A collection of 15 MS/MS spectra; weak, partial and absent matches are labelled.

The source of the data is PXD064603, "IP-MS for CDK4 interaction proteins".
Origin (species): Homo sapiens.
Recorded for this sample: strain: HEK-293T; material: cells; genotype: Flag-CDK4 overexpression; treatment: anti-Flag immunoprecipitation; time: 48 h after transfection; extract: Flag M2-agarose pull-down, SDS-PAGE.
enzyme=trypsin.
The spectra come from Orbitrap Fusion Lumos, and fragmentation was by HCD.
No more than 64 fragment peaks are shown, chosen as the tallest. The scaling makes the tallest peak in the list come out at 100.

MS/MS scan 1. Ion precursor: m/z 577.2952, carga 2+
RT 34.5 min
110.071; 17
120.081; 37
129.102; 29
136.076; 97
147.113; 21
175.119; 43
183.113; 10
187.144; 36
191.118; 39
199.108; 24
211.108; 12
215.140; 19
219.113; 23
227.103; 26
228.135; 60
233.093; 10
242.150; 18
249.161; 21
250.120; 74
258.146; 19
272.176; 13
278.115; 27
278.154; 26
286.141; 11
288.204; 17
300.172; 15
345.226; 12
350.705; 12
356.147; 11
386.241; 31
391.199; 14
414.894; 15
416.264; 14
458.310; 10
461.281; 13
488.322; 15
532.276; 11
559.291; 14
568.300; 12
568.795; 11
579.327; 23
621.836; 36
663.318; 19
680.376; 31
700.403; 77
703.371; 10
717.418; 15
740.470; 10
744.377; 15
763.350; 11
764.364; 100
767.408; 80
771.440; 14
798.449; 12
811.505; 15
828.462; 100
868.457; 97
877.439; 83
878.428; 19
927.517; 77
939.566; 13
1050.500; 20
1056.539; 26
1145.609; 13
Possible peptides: {"N(deam)GLTSTYAGIR": "highly likely"}
Chemical formula: C49H80N14O18
Ion assignments: y1 175.119; y2 288.204; y3 345.226; y4 416.264; y5 579.327; y6 680.376; y7 767.408; y8 868.457; b3 286.141; a3 258.146; internal AGI 242.150; imm Y 136.076

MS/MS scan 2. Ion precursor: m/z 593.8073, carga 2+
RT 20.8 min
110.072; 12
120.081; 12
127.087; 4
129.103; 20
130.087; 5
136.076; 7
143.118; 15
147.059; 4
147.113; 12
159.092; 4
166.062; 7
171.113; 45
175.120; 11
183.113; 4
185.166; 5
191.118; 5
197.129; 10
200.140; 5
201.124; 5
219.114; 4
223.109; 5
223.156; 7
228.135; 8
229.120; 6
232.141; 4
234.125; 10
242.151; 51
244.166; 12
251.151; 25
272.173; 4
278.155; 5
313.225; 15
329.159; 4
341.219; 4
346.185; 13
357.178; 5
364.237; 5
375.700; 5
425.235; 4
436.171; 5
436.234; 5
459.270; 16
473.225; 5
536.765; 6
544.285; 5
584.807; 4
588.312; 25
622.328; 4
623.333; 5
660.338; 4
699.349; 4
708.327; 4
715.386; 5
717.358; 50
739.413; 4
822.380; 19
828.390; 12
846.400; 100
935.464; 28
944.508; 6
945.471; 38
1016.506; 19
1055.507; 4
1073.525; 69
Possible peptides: none found

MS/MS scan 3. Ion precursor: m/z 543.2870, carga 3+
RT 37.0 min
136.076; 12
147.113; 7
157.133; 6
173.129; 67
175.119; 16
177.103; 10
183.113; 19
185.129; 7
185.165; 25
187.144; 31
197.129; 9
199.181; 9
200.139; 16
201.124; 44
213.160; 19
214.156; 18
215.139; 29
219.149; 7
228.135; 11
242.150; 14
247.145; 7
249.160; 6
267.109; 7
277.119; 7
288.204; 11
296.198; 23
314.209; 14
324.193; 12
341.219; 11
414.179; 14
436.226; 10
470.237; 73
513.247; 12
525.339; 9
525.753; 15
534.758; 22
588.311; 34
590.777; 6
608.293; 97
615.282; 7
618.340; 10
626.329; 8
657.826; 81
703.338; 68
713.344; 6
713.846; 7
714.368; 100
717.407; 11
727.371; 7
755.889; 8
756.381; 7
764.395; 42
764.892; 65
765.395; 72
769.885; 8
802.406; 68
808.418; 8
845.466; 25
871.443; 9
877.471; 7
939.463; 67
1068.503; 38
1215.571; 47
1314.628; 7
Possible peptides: {"VTLVFEHVDQD(cam)LR": "more likely than not"}
Ion assignments: y1 175.119; y2 288.204; y4 588.311; y5 703.338; y6 802.406; y7 939.463; y7^2+ 470.237; y8 1068.503; y8^2+ 534.758; y9 1215.571; y9^2+ 608.293; y10^2+ 657.826; y11^2+ 714.368; y12^2+ 764.892; b2 201.124; b3 314.209; b12^2+ 727.371; y8-18^2+ 525.753; y12-18^2+ 755.889; y12-17^2+ 756.381; b2-18 183.113; b3-18 296.198; a2 173.129; internal LV-28 185.165; internal TL-28 187.144; internal TL-18 197.129; internal LV 213.160; internal TL 215.139; internal VF-28 219.149; internal VF 247.145; internal EH 267.109; internal FE 277.119; internal FEH 414.179; internal VFEH 513.247; y12^2+ iso1 765.395

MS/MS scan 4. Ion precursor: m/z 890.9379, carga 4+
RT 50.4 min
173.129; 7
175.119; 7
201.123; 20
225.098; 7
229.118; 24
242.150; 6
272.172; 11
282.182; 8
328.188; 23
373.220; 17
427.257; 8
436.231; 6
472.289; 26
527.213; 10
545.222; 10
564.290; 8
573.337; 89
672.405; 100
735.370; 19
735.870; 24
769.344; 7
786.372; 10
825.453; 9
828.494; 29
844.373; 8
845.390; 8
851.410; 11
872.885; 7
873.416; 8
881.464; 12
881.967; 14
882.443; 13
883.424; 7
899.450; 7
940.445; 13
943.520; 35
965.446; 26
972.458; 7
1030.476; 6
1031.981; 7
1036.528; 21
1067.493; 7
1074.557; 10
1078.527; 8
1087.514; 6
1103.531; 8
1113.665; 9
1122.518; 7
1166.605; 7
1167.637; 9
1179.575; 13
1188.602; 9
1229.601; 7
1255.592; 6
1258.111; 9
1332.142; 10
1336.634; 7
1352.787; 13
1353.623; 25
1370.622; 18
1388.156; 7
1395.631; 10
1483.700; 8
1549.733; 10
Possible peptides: not identified

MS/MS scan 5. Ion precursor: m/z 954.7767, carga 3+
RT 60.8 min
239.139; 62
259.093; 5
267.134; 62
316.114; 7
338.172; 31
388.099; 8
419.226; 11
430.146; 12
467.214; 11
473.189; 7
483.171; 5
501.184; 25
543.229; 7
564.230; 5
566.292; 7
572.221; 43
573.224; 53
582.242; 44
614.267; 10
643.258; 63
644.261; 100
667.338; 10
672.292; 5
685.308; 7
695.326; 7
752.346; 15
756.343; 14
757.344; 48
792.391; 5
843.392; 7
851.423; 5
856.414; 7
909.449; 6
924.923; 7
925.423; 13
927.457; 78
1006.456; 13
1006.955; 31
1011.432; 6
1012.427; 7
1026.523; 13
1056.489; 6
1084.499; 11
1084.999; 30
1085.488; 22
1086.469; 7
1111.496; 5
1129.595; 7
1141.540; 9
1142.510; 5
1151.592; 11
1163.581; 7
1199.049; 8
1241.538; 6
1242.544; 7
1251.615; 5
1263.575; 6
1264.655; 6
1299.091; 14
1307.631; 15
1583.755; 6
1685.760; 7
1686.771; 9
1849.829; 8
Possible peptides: {"SNASPAIFPEYQLWEDHWIRC(cam)SK(fo)": "less likely", "SEATEEGGNQQM(ox)HRKTASLNSPVSC(cam)K": "less likely", "SNASPAIFPEYQLWEDHWIRC(cam)S(fo)K": "less likely"}
Ion assignments for the first candidate: y12 1685.760; y12^2+ 843.392; y13^2+ 924.923; y16^2+ 1111.496; y9-17 1241.538; y13^2+ iso1 925.423; y9-17 iso1 1242.544; y12 iso1 1686.771

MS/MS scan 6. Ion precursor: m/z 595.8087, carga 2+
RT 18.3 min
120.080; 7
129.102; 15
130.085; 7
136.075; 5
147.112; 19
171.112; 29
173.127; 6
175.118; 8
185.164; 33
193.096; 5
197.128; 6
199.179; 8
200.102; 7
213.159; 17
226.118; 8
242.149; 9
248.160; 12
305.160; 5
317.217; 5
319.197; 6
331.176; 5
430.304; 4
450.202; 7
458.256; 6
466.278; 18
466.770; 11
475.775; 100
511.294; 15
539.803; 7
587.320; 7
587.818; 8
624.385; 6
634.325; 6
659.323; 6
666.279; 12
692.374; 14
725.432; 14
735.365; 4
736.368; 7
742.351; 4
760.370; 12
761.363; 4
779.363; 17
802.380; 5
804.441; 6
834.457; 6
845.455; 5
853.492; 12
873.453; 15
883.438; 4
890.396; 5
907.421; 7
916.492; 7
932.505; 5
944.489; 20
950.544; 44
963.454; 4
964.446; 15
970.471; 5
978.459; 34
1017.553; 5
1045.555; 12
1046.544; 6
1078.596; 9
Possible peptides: {"VIAQLSEC(cam)E(me)K": "highly likely"}
Chemical formula: C50H87N13O18S
Ion assignments: y1 147.112; y3 450.202; y5 666.279; y6 779.363; y7 907.421; y8 978.459; b2 213.159; y1-18 129.102; y1-17 130.085; y7-17 890.396; b8-18 883.438; a2 185.164

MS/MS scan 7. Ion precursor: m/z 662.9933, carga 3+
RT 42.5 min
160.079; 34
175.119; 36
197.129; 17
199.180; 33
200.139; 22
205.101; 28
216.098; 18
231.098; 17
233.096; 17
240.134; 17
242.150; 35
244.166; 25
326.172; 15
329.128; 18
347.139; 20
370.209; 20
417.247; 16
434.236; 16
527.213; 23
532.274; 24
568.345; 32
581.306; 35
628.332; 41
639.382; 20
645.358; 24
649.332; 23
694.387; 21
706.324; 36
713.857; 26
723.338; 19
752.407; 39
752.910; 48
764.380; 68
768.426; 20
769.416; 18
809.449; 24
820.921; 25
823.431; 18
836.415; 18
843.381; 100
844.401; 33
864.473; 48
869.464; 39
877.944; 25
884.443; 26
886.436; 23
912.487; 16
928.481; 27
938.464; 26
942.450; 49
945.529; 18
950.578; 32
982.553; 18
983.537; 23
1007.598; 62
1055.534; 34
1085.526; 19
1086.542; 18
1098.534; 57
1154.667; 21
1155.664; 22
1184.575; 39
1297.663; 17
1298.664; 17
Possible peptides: {"MTNLTELELVHC(pam)DLER": "highly likely"}
Chemical formula: C83H139N23O29S2
Ion assignments: y1 175.119; y3 417.247; y4 532.274; y5 706.324; y6 843.381; y7 942.450; y8 1055.534; y9 1184.575; y10 1297.663; y10^2+ 649.332; y11^2+ 713.857; y12^2+ 764.380; y13^2+ 820.921; y14^2+ 877.944; b2 233.096; b3 347.139; b3-18 329.128; a2 205.101; y10 iso1 1298.664

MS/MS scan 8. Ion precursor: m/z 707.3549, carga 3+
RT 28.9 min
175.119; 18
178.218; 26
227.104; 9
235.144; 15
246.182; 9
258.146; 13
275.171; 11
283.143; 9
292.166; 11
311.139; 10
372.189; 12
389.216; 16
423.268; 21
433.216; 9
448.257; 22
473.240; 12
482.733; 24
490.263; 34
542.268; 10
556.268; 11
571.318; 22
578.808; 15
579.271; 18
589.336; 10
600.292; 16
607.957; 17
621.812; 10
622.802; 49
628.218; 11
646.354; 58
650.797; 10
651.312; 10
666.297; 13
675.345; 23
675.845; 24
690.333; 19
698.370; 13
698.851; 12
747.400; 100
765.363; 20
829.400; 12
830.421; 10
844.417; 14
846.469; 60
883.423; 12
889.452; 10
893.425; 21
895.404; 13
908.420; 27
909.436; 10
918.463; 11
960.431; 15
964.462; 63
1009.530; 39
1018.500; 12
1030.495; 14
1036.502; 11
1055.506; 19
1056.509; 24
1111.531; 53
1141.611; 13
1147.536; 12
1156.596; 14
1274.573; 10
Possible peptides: {"GQQH(cam)ASVGAAFYVTGVTNQK": "about even", "(cam)-GQQHASVGAAFYVTGVTNQK": "less likely"}
Ion assignments for the first candidate: y2 275.171; y3 389.216; y4 490.263; y5 589.336; y6 646.354; y7 747.400; y8 846.469; y9 1009.530; y10 1156.596; y10^2+ 578.808; b5 579.271; b6 666.297; b7 765.363; b9 893.425; b10 964.462; b10^2+ 482.733; b11 1111.531; b11^2+ 556.268; y2-17 258.146; y3-17 372.189; y4-17 473.240; y5-18 571.318; internal FY-28 283.143; internal FY 311.139

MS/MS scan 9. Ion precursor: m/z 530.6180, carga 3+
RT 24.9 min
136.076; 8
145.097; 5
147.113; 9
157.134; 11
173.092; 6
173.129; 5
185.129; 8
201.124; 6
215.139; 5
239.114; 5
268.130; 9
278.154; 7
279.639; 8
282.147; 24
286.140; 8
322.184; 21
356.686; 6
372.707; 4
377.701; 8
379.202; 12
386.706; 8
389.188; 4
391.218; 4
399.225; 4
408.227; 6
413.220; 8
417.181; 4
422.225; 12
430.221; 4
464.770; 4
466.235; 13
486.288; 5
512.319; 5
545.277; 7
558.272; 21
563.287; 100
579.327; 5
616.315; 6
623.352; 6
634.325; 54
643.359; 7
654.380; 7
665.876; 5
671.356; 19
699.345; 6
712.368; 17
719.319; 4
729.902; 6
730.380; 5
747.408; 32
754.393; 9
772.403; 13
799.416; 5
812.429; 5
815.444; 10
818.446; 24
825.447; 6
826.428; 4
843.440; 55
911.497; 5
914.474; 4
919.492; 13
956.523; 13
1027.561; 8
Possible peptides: {"M(ox)Q(-nh3)KEIITLAPSTMK": "less likely"}
Ion assignments: y1 147.113; y2 278.154; y3 379.202; y4 466.235; y5 563.287; y5^2+ 282.147; y6 634.325; y7 747.408; b7 843.440; b7^2+ 422.225; b8 956.523; b9 1027.561; y5-18 545.277; y6-18 616.315; y7-17 730.380; internal LA-28 157.134; internal LA 185.129; internal IT 215.139; internal PST-18 268.130; internal PST 286.140; internal PSTM 417.181

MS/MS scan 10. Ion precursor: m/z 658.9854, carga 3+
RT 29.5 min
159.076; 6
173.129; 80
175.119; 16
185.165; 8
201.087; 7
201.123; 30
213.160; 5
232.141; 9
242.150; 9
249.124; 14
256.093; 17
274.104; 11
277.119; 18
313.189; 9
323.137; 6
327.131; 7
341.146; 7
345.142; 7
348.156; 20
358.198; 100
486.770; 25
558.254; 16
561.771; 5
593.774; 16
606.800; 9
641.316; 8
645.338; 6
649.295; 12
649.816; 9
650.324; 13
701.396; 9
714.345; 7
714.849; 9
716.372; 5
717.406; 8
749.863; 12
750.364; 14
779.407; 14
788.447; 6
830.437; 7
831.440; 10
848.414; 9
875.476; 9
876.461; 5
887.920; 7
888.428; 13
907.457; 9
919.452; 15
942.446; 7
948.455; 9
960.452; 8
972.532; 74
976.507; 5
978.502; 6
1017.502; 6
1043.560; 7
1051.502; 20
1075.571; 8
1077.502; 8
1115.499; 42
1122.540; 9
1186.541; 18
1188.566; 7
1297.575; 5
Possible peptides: {"TVFEALQAPAC(cam)HE(me)NM(ox)VK": "less likely"}
Ion assignments: y5 650.324; y9 1115.499; y9^2+ 558.254; y10 1186.541; y10^2+ 593.774; y12^2+ 714.345; y13^2+ 749.863; y15^2+ 887.920; b2 201.123; b11 1188.566; y9-64 1051.502; y10-64 1122.540; y10-64^2+ 561.771; y11-17 1297.575; y11-17^2+ 649.295; a2 173.129; internal ALQ 313.189; internal FEA 348.156; y12^2+ iso1 714.849; y13^2+ iso1 750.364; y15^2+ iso1 888.428

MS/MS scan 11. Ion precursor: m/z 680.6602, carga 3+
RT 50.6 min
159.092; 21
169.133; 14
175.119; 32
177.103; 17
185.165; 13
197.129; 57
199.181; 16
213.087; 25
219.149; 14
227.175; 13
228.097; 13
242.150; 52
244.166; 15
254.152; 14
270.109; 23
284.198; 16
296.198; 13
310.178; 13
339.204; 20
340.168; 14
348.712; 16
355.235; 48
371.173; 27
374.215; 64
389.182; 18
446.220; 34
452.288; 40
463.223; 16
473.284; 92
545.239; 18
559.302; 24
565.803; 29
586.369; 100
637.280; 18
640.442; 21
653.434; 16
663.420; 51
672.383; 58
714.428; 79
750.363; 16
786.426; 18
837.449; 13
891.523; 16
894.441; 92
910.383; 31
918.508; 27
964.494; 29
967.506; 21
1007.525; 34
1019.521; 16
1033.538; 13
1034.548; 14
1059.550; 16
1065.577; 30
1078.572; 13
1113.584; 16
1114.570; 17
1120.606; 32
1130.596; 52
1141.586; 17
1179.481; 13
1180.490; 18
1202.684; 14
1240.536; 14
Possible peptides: {"IGYEC(pam)LC(cam)PDGFQLVAQR": "more likely than not"}
Ion assignments: y1 175.119; y3 374.215; y4 473.284; y5 586.369; y6 714.428; y8 918.508; y9 1033.538; y10 1130.596; y10^2+ 565.803; b4 463.223; b7 910.383; b10 1179.481; internal PDG 270.109; internal LVA 284.198; internal LC(cam)P 371.173; internal PDGFQ 545.239; y9 iso1 1034.548; b10 iso1 1180.490

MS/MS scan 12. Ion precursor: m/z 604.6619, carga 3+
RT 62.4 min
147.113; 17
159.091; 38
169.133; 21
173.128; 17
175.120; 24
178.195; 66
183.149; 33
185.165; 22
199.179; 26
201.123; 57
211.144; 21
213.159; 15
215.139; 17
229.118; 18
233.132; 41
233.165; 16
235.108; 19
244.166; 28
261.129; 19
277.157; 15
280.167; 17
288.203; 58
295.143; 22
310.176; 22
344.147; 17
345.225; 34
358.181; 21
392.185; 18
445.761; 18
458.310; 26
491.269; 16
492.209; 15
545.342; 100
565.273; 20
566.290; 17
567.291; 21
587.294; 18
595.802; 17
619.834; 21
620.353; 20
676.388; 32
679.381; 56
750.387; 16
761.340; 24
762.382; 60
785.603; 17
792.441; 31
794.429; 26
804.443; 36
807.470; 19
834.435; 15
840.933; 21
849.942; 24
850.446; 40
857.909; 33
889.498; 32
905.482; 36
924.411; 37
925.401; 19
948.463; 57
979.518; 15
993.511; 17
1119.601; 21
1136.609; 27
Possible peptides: no confident match

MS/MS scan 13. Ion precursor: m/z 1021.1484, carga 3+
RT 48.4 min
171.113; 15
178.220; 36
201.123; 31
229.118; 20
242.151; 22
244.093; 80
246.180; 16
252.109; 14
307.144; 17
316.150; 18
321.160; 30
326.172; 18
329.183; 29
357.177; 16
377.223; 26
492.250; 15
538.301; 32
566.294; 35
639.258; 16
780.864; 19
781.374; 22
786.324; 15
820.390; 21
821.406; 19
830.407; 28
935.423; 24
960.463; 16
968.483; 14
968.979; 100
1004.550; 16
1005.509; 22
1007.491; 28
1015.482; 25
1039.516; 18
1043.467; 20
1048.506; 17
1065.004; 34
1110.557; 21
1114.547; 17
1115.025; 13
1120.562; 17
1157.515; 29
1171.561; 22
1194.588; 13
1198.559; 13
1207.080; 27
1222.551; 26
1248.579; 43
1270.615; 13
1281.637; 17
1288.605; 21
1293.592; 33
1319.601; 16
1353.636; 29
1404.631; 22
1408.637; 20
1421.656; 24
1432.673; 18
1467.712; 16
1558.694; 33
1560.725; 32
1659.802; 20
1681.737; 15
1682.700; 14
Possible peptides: {"LDSLHPDLIYNVSWNHNGSLFC(pam)SAC(cam)K": "about even"}
Ion assignments: y2 307.144; y5 639.258; y6 786.324; y9 1043.467; y10 1157.515; y14 1681.737; y21^2+ 1248.579; b2 229.118; b3 316.150; b5 566.294; b9 1004.550; b11 1281.637; a2 201.123; a5 538.301; p-17^3+ 1015.482; internal PDL 326.172

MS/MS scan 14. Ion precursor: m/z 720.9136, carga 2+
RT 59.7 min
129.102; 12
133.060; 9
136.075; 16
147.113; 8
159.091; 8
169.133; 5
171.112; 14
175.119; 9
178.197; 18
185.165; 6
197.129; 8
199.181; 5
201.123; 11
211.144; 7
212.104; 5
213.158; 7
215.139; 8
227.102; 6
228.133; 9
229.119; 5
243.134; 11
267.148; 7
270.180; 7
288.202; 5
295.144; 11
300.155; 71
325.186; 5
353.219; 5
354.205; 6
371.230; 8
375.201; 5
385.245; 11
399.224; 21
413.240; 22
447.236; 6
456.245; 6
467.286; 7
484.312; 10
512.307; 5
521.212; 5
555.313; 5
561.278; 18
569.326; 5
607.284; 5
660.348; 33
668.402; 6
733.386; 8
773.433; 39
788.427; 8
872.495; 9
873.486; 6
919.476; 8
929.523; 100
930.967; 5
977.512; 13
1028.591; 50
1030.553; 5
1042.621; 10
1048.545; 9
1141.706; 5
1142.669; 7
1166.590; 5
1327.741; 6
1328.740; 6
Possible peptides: {"IGELVGVLVNH(ox)FK": "more likely than not"}
Ion assignments: y1 147.113; y3 447.236; y4 561.278; y5 660.348; y6 773.433; y7 872.495; y8 929.523; y9 1028.591; y12 1327.741; b2 171.112; b3 300.155; b4 413.240; b5 512.307; b6 569.326; b7 668.402; y1-18 129.102; a4 385.245; a5 484.312; internal LV-28 185.165; internal LV 213.158; internal EL-28 215.139; internal EL 243.134; internal LVG 270.180; internal GELV 399.224; y12 iso1 1328.740

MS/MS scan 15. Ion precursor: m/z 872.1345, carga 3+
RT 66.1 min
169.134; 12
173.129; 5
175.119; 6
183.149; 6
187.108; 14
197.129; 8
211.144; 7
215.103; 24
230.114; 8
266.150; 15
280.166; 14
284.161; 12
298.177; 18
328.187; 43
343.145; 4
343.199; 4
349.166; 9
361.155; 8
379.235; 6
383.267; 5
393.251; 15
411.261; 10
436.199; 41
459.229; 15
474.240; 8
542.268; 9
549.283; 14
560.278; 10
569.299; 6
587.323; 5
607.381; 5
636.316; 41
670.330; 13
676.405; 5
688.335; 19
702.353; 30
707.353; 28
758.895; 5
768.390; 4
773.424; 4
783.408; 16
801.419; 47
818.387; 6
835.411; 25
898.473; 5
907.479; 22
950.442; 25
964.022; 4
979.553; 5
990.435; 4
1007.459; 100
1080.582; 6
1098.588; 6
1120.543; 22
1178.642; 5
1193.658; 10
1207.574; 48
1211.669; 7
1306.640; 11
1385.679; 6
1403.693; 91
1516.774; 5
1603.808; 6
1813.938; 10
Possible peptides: unidentified